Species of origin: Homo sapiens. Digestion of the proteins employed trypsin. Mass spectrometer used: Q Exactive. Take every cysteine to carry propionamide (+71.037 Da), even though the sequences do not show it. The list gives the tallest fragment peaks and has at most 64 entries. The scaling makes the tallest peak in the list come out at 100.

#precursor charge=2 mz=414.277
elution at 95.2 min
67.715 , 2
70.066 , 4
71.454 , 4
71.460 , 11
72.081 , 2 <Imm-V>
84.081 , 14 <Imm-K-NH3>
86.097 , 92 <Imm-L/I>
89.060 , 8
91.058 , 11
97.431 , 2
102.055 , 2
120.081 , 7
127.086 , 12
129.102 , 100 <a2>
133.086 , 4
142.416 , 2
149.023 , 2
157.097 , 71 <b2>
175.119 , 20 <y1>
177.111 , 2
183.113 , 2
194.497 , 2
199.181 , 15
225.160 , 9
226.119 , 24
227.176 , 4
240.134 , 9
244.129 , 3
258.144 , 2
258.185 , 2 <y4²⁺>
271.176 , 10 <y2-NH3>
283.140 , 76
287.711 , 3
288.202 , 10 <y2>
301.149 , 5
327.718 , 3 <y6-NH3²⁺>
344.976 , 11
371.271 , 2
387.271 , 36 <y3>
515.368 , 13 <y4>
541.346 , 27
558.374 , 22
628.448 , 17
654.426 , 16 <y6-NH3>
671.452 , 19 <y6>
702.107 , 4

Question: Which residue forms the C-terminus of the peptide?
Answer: That is arginine (R).

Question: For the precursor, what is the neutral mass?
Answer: From (m/z − 1.00728) × 2 we get 826.539 Da.

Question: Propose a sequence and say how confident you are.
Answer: VGVGKVIR
Confidence in the match: probable, 95%

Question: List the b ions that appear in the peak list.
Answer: b2.

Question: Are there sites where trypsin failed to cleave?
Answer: The enzyme failed to cut after K5, giving a count of 1.

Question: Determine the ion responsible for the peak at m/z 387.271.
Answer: The peak at m/z 387.271 is assigned to y3, which represents the last 3 residues (VIR), charge 1+.